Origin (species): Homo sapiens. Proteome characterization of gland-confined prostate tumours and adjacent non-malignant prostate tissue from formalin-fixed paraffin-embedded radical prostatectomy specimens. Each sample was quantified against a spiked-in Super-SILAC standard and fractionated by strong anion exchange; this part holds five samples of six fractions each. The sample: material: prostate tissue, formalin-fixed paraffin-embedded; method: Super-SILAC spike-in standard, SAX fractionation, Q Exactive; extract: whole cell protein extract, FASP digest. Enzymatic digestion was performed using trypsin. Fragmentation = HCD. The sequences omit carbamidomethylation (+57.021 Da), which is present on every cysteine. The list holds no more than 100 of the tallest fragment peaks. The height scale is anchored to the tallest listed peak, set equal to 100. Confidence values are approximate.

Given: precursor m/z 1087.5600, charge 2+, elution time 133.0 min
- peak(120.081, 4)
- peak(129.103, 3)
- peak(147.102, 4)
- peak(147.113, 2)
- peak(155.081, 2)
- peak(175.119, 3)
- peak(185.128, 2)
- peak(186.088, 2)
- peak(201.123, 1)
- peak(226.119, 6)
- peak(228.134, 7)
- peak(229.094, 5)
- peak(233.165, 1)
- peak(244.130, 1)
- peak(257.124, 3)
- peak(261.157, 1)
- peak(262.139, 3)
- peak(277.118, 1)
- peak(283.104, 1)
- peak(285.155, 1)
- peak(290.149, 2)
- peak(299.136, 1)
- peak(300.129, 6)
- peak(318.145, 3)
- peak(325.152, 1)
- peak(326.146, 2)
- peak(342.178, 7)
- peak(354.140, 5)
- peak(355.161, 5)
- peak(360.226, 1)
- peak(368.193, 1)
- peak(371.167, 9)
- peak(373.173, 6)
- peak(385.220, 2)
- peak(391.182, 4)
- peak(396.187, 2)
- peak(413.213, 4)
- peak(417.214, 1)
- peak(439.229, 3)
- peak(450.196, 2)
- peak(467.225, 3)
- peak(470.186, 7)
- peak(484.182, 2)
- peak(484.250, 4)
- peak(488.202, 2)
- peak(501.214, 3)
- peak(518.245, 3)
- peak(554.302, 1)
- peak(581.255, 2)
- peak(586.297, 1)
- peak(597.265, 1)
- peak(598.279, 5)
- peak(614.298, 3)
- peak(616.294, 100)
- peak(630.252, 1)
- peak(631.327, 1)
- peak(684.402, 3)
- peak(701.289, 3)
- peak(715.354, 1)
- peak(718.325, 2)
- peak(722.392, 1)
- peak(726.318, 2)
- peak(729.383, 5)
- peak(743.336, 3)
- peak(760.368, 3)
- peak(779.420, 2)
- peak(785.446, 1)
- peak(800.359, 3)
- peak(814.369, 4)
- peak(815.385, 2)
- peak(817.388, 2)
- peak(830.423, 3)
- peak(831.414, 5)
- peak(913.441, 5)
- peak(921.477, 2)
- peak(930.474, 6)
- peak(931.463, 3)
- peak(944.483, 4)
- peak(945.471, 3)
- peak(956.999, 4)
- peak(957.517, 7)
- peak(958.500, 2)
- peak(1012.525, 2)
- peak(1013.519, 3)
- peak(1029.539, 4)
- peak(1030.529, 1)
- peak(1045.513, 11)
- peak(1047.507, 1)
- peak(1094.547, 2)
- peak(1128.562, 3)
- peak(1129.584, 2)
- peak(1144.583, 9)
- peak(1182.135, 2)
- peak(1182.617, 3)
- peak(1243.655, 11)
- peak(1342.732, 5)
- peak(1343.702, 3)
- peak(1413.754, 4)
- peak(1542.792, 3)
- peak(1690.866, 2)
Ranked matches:
#1 INNAAFEAVVVTNTIPQEDK isolated at M+1 0.90
Formula: C95H153N25O33 | Monoisotopic mass: 2172.1063 Da | Bond coverage: 18 of 19 | Species: Homo sapiens | Residues the ladder does not order: P16-Q17
Annotation:
* 147.113 = y1
* 262.139 = y2
* 391.182 = y3
* 616.294 = y5
* 729.383 = y6
* 830.423 = y7
* 944.483 = y8
* 1045.513 = y9
* 1144.583 = y10
* 1243.655 = y11
* 1342.732 = y12
* 1413.754 = y13
* 1542.792 = y14
* 1030.529 = y19 2+
* 228.134 = b2
* 342.178 = b3
* 413.213 = b4
* 484.250 = b5
* 631.327 = b6
* 760.368 = b7
* 831.414 = b8
* 930.474 = b9
* 1029.539 = b10
* 1343.702 = b13
* 129.103 = y1-H2O
* 244.130 = y2-H2O
* 373.173 = y3-H2O
* 598.279 = y5-H2O
* 325.152 = b3-NH3
* 396.187 = b4-NH3
* 467.225 = b5-NH3
* 614.298 = b6-NH3
* 743.336 = b7-NH3
* 814.369 = b8-NH3
* 913.441 = b9-NH3
* 1012.525 = b10-NH3
* 385.220 = a4
* 186.088 = int NA
* 201.123 = int VT
* 226.119 = int PQ
* 229.094 = int NN
* 257.124 = int NAA
* 277.118 = int FE
* 290.149 = int AAF
* 300.129 = int NNA
* 355.161 = int PQE
* 371.167 = int NNAA
* 470.186 = int PQED
* 120.081 = immonium F
* 1013.519 = b10-NH3 iso1